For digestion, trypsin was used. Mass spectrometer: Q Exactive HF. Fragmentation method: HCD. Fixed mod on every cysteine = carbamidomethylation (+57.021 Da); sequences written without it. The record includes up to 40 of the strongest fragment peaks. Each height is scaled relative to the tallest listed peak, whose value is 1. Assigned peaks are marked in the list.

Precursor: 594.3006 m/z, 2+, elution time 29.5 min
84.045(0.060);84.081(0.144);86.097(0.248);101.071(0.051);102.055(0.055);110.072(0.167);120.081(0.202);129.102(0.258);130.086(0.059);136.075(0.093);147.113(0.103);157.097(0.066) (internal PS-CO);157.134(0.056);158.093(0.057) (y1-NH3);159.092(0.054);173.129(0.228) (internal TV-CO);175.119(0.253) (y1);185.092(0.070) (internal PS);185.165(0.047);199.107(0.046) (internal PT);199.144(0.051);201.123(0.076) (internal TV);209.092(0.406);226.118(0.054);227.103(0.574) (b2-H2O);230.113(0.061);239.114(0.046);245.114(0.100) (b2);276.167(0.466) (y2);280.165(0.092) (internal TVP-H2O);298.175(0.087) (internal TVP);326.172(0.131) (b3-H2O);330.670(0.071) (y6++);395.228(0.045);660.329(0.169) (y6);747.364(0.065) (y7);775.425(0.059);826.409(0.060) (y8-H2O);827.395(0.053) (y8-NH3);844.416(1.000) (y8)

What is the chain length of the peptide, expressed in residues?
Number of residues: 11.

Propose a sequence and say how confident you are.
1) (+42.01)-TTVPSPTADTR	0.99

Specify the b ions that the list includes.
b2.

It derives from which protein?
Uncharacterized protein (OGH68_09380, A0ABY6IHF9), residues 2 to 12.

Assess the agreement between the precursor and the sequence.
Compared with the calculated m/z (594.2988), the error amounts to +3.1 ppm.